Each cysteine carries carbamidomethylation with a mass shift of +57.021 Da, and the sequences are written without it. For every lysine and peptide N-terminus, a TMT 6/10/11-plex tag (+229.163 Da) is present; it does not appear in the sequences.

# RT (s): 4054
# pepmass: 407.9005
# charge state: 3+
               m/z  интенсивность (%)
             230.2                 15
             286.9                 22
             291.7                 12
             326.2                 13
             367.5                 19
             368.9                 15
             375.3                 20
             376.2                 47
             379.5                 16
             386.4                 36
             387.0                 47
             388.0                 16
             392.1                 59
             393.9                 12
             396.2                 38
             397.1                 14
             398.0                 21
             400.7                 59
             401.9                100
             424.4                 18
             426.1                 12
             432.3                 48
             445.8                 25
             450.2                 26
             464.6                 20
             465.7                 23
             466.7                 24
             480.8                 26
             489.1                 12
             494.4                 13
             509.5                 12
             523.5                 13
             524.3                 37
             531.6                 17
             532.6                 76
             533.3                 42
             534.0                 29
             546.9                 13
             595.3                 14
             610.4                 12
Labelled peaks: 375.3 [y3+] | 432.3 [y4+] | 595.3 [y5+] | 386.4 [b1+] | 396.2 [b5++] | 424.4 [b6++] | 480.8 [b7++] | 524.3 [b8++] | 401.9 [precursor-H2O+++]
ID: RGPSYGLSR
Conf.: 0.99
Mods: only the fixed ones; Molecular formula: C50[13C]4H89N16[15N]O15; Theoretical neutral mass: 1220.6829 Da; Mass error: -2.6 ppm; Matched intensity: 31%; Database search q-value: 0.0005; Neutral mass: 1220.680 Da; Specificity: one end was not made by the enzyme; Order not shown by the fragments: G2-S4

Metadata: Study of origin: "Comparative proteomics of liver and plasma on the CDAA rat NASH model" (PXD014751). Sample source (organism): Rattus norvegicus. Conditions of this sample: strain: Han Wistar (RjHan:WI); time: 12 weeks on diet; diet: CDAA and CSAA animals mixed in one TMT plex. Peptides were produced with trypsin as the protease. Acquisition details: instrument Orbitrap Fusion Lumos, fragmentation CID. Fragment tolerance: 0.5 m/z.